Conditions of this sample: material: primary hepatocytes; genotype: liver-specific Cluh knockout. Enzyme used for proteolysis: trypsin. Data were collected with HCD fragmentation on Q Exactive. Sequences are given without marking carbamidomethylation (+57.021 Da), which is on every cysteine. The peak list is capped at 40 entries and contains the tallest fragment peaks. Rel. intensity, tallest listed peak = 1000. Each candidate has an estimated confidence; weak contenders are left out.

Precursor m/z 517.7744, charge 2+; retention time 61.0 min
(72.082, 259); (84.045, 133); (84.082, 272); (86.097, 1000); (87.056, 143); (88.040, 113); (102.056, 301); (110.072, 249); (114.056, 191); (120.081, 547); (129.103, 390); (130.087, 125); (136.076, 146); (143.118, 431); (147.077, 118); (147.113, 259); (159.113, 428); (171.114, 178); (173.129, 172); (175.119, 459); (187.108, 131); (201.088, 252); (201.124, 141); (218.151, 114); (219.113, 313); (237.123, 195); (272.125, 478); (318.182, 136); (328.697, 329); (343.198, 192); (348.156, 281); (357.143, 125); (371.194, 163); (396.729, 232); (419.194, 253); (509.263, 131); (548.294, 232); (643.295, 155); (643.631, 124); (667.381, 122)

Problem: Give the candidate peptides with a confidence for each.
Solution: (+42.01)-AENLYRAR
ID confidence: 95%

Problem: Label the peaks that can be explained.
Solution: y1+ = 175.119, y6++ = 396.729, b1+ = 114.056, b3+ = 357.143, y4-NH3+ = 548.294, precursor-NH3++ = 509.263, imm. E-H2O = 84.045, imm. L/I = 86.097, imm. N = 87.056, imm. E = 102.056, imm. Y = 136.076